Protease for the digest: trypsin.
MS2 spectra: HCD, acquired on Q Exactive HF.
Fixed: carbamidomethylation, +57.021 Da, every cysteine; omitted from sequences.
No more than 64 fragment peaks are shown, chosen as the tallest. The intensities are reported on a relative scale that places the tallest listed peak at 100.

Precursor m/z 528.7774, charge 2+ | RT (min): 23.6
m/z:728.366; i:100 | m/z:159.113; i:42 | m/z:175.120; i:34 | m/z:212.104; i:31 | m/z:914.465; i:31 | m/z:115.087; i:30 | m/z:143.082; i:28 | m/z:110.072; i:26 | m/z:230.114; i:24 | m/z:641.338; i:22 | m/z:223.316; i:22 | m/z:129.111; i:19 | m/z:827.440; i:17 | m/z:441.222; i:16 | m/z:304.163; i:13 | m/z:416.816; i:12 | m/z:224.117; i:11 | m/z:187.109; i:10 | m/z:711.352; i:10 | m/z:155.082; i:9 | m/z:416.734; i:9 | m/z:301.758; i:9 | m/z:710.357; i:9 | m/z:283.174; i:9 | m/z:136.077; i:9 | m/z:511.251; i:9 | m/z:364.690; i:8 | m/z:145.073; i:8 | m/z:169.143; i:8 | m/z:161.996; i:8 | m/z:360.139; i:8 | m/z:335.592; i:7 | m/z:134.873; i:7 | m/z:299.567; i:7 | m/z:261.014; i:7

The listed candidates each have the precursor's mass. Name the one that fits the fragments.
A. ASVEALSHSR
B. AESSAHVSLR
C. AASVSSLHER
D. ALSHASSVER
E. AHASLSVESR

C

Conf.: 99%
Annotation:
175.120  y1
304.163  y2
441.222  y3
641.338  y5
728.366  y6
364.690  y6^2
827.440  y7
914.465  y8
143.082  b2
230.114  b3
710.357  y6-H2O
212.104  b3-H2O
115.087  a2
159.113  int(SV-CO)
187.109  int(SV)
110.072  Imm-H